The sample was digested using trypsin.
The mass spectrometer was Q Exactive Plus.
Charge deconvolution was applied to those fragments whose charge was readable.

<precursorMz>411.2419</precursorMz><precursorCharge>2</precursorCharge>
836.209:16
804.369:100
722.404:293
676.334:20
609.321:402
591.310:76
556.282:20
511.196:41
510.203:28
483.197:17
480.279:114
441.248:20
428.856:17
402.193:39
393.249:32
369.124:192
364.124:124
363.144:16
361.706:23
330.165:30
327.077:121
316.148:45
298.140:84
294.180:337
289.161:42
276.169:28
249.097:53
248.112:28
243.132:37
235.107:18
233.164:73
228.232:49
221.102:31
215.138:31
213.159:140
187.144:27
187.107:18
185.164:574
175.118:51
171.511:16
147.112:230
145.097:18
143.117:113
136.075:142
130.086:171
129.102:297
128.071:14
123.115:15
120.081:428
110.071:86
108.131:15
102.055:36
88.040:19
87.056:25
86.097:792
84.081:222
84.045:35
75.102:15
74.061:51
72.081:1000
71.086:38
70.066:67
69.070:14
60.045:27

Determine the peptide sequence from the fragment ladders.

Converting the precursor at m/z 411.2419 (2+) to neutral mass gives 820.469 Da.

y series (read from the C-terminus; start 19.018, water plus a proton):
y1 147.112: +128.094 = K
y2 294.180: +147.068 = F
y3 393.249: +99.069 = V
y4 480.279: +87.030 = S
y5 609.321: +129.042 = E
y6 722.404: +113.083 = L/I
From the end of the y ladder to the whole peptide (MH+): 99.07 = V

Spectrum assigned to VLESVFK (calc. 820.469 Da). The mass differences alone cannot distinguish L from I.

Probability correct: 99%
Assignments: y1 (147.112), y2 (294.180), y3 (393.249), y4 (480.279), y5 (609.321), y6 (722.404), y6^2 (361.706), b2 (213.159), y1-18 (129.102), y1-17 (130.086), y2-18 (276.169), y5-18 (591.310), a2 (185.164), internal-SV (187.107), internal-LE-28 (215.138), internal-LE (243.132), internal-ESV-18 (298.140), internal-ESV (316.148), internal-LES (330.165), imm. S (60.045), imm. V (72.081), imm. E-18 (84.045), imm. K-17 (84.081), imm. L/I (86.097), imm. E (102.055), imm. F (120.081)